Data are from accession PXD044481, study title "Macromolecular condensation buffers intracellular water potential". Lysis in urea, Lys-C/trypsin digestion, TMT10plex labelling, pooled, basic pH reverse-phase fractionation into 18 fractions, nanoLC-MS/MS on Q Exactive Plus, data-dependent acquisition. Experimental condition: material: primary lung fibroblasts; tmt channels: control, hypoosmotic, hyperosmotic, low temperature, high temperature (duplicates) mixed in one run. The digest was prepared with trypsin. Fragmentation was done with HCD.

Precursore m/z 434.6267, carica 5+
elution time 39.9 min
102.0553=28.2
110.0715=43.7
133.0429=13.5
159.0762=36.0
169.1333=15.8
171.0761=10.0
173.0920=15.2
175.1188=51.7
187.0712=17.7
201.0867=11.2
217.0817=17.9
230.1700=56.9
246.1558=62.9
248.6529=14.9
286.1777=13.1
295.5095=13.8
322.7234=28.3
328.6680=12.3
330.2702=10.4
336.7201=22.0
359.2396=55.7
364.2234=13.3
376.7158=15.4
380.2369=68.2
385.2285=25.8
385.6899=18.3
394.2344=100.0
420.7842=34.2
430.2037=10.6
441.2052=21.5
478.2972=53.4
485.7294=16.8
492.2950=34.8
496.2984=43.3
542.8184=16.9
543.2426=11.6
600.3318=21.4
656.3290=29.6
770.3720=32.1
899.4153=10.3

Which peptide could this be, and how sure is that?
1) DGTRK[TMT6plex]PVTDAENC[Carbamidomethyl]HLAR (99%)

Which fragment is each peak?
394.2344 (b5(2+)), 246.1558 (y2), 230.1700 (whole tag), 359.2396 (y3), 175.1188 (y1), 110.0715 (imm H), 496.2984 (y4), 159.0762 (int. GT), 492.2950 (b7(2+)), 770.3720 (y6), 656.3290 (y5), 102.0553 (imm E), 385.2285 (b5-18(2+)), 441.2052 (y7-18(2+)), 600.3318 (b9(2+)), 385.6899 (y6(2+)), 217.0817 (int. TD), 187.0712 (int. DA), 542.8184 (b8(2+)), 485.7294 (y8(2+)), 173.0920 (int. AE-28), 248.6529 (y4(2+)), 295.5095 (b6(3+)), 133.0429 (imm C(cam)), 328.6680 (y5(2+)), 543.2426 (y9(2+)), 201.0867 (int. AE), 430.2037 (b4), 899.4153 (y7)

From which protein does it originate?
Serotransferrin (TF, Q29443, Bos taurus), residues 591 to 607.